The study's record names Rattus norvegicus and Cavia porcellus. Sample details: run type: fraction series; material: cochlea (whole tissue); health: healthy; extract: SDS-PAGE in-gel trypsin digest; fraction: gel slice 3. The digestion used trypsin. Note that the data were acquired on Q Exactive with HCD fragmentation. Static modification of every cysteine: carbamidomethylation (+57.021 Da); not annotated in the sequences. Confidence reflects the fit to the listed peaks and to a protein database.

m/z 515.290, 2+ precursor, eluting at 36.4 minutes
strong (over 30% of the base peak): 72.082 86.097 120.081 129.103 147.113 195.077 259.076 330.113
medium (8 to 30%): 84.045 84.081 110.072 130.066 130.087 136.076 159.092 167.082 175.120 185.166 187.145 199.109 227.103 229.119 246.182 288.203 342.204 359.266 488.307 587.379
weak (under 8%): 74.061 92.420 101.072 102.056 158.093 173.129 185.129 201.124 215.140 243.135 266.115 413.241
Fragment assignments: 147.113 = y1 +K, 246.182 = y2 +V, 359.266 = y3 +L, 488.307 = y4 +E, 587.379 = y5 +V, 259.076 = b2 +[Gln->pyro-Glu]-QM[Oxidation], 330.113 = b3 +A, 129.103 = y1-H2O, 130.087 = y1-NH3, 195.077 = b2-CH4SO, 266.115 = b3-CH4SO, 84.045 = a1, 185.129 = internal AL, 201.124 = internal VE-CO, 215.140 = internal EL-CO, 229.119 = internal VE, 243.135 = internal EL, 342.204 = internal LVE, 413.241 = internal ALVE, 72.082 = V immonium, 84.081 = K-NH3 immonium, 86.097 = L/I immonium, 101.072 = Q immonium, 102.056 = E immonium
Candidate peptides:
1. [Gln->pyro-Glu]-QM[Oxidation]ALVELVK | confident, 99%
Mods: cyclisation to pyroglutamate on the N-terminus and oxidation on M2; Matched intensity: 70%; Backbone bonds with an ion: 7 of 8; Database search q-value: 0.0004; Protein: Albumin (ALB, Q6WDN9); Organism: Cavia porcellus; Precursor neutral mass: 1028.565 Da